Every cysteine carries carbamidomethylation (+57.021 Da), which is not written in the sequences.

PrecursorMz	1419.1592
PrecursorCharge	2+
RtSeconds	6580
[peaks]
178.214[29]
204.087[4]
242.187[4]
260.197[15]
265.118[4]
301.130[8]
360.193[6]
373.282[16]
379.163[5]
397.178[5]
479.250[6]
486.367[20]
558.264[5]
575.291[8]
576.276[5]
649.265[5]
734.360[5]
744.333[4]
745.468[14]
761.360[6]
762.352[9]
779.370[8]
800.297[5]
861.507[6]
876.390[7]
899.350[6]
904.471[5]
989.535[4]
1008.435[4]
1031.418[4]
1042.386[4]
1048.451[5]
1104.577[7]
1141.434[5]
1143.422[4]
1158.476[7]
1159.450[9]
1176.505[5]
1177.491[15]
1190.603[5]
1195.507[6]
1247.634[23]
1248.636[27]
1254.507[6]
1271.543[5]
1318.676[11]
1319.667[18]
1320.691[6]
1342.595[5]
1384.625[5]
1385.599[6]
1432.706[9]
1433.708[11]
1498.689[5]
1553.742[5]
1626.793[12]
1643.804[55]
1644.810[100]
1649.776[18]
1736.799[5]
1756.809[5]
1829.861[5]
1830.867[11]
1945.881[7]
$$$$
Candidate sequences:
#1 LTYTNWNDGEPNNAGSNEDCVLLLK [very high]
PTMs: only the fixed ones | Formula: C121H185N33O44S | Calculated monoisotopic mass: 2836.2974 Da | Precursor error: +2.3 ppm | Matched intensity: 67% | Bond coverage: 13 of 24 | Precursor neutral mass: 2836.304 Da
What each peak is:
mz,ion
260.197,y2
373.282,y3
486.367,y4
745.468,y6
989.535,y8
1190.603,y10
1247.634,y11
1318.676,y12
1432.706,y13
1643.804,y15
1829.861,y17
479.250,b4
779.370,b6
1008.435,b8
242.187,y2-18
1626.793,y15-17
360.193,b3-18
575.291,b5-18
576.276,b5-17
761.360,b6-18
762.352,b6-17
876.390,b7-17
1048.451,b9-17
1176.505,b10-18
1177.491,b10-17
265.118,int TY
301.130,int NW
379.163,int YTN
1248.636,y11 iso1
1319.667,y12 iso1
1433.708,y13 iso1
1644.810,y15 iso1

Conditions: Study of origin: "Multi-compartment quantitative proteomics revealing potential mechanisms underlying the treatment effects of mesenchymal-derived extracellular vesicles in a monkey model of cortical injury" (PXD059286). The sample is from Macaca mulatta. Recorded for this sample: material: depleted plasma; health: cortical injury of primary motor cortex; time: 14 days after injury (before second infusion). Digestion: trypsin. For these measurements the instrument was Orbitrap Fusion Lumos and fragmentation was done by HCD.